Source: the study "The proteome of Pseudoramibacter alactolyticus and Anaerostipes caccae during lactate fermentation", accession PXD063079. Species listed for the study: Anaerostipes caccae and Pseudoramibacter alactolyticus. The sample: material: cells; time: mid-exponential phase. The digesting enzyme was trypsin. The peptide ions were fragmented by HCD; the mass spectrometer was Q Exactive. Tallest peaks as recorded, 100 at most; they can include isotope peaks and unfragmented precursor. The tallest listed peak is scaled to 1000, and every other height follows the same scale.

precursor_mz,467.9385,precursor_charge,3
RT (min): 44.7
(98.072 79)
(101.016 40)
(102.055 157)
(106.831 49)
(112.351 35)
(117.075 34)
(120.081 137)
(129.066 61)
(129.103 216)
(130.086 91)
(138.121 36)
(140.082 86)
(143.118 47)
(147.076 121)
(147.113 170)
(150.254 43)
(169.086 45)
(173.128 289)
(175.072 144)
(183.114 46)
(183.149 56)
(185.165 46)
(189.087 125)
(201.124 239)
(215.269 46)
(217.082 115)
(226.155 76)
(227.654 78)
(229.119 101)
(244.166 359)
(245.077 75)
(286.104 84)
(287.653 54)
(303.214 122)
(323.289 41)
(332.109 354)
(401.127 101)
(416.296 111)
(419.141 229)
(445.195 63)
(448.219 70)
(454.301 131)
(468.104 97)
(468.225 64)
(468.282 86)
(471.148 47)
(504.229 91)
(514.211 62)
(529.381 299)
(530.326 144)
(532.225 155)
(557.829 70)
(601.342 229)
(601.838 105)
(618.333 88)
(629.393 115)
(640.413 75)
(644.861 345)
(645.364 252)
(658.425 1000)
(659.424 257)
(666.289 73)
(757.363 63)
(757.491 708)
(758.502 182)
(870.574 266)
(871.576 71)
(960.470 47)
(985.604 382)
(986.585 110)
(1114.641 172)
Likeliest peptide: ISSEDLVELIRK (prob. 0.99)
PTMs: none; Precursor mass error: +4.4 ppm; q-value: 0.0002; Protein match: S-adenosylmethionine synthase (metK, B0MHW8); Species: Anaerostipes caccae; Order not fixed by the main ion series: none
Peak labels: 658.425 y(5), 757.491 y(6), 985.604 y(8), 332.109 int(SED), 644.861 y(11)^2, 529.381 y(4), 173.128 a(2), 870.574 y(7), 659.424 y(5)+i, 645.364 y(11)^2+i, 201.124 b(2), 419.141 int(SSED), 601.342 y(10)^2, 129.103 y(1)-H2O, 1114.641 y(9), 147.113 y(1), 102.055 immonium E, 532.225 b(5), 175.072 int(SS), 189.087 int(SE-CO), 303.214 y(2), 147.076 int(SS-CO), 217.082 int(SE), 416.296 y(3), 601.838 y(10)^2+i, 229.119 int(DL), 504.229 a(5), 130.086 y(1)-NH3, 245.077 int(ED), 640.413 y(5)-H2O, 871.576 y(7)+i, 557.829 y(9)^2, 445.195 int(SEDL), 514.211 b(5)-H2O, 183.114 b(2)-H2O